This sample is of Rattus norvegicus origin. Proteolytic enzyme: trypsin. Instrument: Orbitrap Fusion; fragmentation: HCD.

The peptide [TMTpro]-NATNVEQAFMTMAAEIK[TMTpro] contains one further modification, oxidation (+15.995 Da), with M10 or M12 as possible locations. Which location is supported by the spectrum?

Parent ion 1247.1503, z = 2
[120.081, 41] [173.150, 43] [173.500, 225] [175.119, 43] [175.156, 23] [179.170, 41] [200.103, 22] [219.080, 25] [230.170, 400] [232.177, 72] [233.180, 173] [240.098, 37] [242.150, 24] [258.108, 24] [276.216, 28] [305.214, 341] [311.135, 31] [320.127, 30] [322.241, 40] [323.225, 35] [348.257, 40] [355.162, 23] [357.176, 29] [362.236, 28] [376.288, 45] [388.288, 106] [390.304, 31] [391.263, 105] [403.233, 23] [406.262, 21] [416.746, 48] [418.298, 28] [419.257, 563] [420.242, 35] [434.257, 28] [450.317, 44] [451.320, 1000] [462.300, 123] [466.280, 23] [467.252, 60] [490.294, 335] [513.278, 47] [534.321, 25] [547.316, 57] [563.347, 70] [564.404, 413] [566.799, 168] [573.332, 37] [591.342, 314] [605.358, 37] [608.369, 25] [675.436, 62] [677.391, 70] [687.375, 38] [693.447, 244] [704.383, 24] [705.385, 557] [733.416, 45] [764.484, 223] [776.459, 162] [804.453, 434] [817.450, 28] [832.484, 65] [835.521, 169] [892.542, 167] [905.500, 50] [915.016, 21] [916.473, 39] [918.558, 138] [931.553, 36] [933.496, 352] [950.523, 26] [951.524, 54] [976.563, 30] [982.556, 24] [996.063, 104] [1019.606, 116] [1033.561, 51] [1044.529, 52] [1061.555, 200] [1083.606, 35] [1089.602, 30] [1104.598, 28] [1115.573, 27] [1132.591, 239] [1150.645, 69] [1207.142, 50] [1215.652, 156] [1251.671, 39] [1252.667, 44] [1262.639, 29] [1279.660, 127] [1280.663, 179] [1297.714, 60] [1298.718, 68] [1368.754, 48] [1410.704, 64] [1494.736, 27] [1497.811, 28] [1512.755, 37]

The site turns out to be M12: [TMTpro]-NATNVEQAFMTM[Oxidation]AAEIK[TMTpro]. The fragment evidence, y6 at 982.556, y7 at 1083.606 and b10 at 1410.704, agrees with M12 but not with M10.

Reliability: very strong
Assigned peaks: 120.08 imm. F, 200.10 int(QA), 219.08 int(M[Oxidation]A), 240.10 int(EQ-H2O), 258.11 int(EQ), 305.21 whole tag, 320.13 int(TM[Oxidation]A), 357.18 int(VEQ), 391.26 a1, 419.26 b1, 451.32 y1, 462.30 a2, 490.29 b2, 563.35 a3, 564.40 y2, 573.33 b3-H2O, 591.34 b3, 675.44 y3-H2O, 677.39 a4, 687.38 b4-H2O, 693.45 y3, 705.39 b4, 764.48 y4, 776.46 a5, 804.45 b5, 835.52 y5, 905.50 a6, 916.47 b6-NH3, 918.56 y6-CH4SO, 933.50 b6, 982.56 y6, 1019.61 y7-CH4SO, 1033.56 a7, 1044.53 b7-NH3, 1061.56 b7, 1083.61 y7, 1104.60 a8, 1115.57 b8-NH3, 1132.59 b8, 1150.65 y8-CH4SO, 1251.67 a9, 1252.67 a9+i, 1262.64 b9-NH3, 1279.66 b9, 1280.66 b9+i, 1297.71 y9-CH4SO, 1298.72 y9-CH4SO+i, 1368.75 y10-CH4SO, 1410.70 b10